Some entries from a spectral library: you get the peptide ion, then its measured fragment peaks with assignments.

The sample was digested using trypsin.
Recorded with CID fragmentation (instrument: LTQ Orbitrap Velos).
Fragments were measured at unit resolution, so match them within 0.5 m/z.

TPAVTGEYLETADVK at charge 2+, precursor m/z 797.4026
246.1 5 y2
270.1 11 b3
341.3 9 a4
351.2 4 b4-H2O
361.2 3 y3
369.2 14 b4
370.2 4 b4 M+1
432.3 4 y4
434.2 4
452.3 6 b5-H2O
470.3 7 b5
509.3 4 b6-H2O
533.3 11 y5
534.3 3
638.2 5 b7-H2O
656.3 11 b7
657.5 4
662.4 18 y6
663.4 8 y6 M+1
689.6 8
698.7 5
738.3 4
747.1 26 y14++
747.9 8
758.2 6
765.6 4
775.5 29 y7
776.5 10 y7 M+1
779.6 14
780.5 7
782.8 4
785.4 3
787.5 3
788.6 31 parent-H2O++
789.5 4
819.5 5 b8
914.6 4 b9-H2O
916.9 4
932.4 10 b9
933.5 5 b9 M+1
938.4 21 y8
939.5 15 y8 M+1
1061.6 12 b10
1067.6 12 y9
1068.6 5 y9 M+1
1069.6 4
1124.5 57 y10
1125.6 37 y10 M+1
1126.6 15
1225.6 100 y11
1226.6 61 y11 M+1
1227.6 20
1233.7 4 b12
1234.5 3 b12 M+1
1324.7 16 y12
1325.8 10 y12 M+1
1326.9 4
1330.7 3 b13-H2O
1348.7 10 b13
1349.6 14
1350.7 4
1395.7 11 y13
1396.7 6 y13 M+1
1429.7 4 b14-H2O
Conf.: confident

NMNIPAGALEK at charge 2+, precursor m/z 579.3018
218.0 6 a2
246.0 14 b2
360.2 9 b3
383.2 3
428.2 3
445.4 6
454.3 4
456.3 6 b4-NH3
460.3 8 y4
465.4 3
471.5 3
473.2 47 b4
474.1 7 b4 M+1
480.2 3
487.7 9
489.3 3
494.0 7
498.7 5
499.4 4
508.1 4
514.3 4
515.3 3
522.3 5 y10++
522.9 4
527.5 3
530.6 3
535.0 5
543.4 3
546.4 4
551.3 4
552.9 3
554.1 3
557.0 4
561.2 22
562.3 32
563.2 3
566.6 4
567.4 5
568.5 3
569.8 21
570.7 59
571.5 6
573.3 4
588.5 3
659.5 3
684.5 3
685.4 100 y7
686.4 23 y7 M+1
688.5 8
732.5 4
759.4 3
767.1 4
796.1 3
798.5 14 y8
799.6 6 y8 M+1
861.4 3
874.4 7
895.6 3
896.6 6
912.5 41 y9
913.5 16 y9 M+1
974.6 3
1011.5 3 b10
1053.6 3
Conf.: confident